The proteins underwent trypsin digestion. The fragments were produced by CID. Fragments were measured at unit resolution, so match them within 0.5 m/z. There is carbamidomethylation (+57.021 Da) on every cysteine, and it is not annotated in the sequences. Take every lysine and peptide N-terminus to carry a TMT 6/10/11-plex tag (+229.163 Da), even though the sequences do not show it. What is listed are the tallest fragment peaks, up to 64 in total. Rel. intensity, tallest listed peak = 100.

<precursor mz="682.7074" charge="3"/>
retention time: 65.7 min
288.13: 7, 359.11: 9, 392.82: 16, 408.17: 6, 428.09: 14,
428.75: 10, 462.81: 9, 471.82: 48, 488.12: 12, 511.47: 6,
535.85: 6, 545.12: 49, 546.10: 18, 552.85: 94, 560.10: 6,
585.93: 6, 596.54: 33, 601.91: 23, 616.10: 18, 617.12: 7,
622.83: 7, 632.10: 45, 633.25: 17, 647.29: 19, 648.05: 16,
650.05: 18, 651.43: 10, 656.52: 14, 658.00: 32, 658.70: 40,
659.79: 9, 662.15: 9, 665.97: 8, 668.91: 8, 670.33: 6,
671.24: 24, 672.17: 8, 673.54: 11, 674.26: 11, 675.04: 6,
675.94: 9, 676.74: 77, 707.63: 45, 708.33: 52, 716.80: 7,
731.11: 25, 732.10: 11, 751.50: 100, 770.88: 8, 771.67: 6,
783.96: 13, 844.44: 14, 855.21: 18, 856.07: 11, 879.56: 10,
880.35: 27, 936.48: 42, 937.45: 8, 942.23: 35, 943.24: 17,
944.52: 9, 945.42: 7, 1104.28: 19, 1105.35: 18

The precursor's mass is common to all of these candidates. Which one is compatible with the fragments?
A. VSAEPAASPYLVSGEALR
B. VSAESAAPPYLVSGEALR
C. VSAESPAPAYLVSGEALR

Option: A; peptide: VSAEPAASPYLVSGEALR. The b and y ions that match come to 14 for A, 12 for B and 9 for C.

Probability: 0.99
Annotation:
* 288.13 = y2
* 359.11 = y3
* 488.12 = y4
* 545.12 = y5
* 546.10 = y5+i
* 552.85 = y10²⁺
* 596.54 = y11²⁺
* 601.91 = b10²⁺
* 616.10 = b4
* 617.12 = b4+i
* 622.83 = y12-H2O²⁺
* 632.10 = y6
* 633.25 = y6+i
* 658.70 = b11²⁺
* 676.74 = parent-H2O³⁺
* 708.33 = b12²⁺
* 731.11 = y7
* 732.10 = y7+i
* 751.50 = b13²⁺
* 844.44 = b15²⁺
* 855.21 = b7
* 856.07 = b7+i
* 936.48 = b17²⁺
* 942.23 = b8
* 943.24 = b8+i
* 1104.28 = y10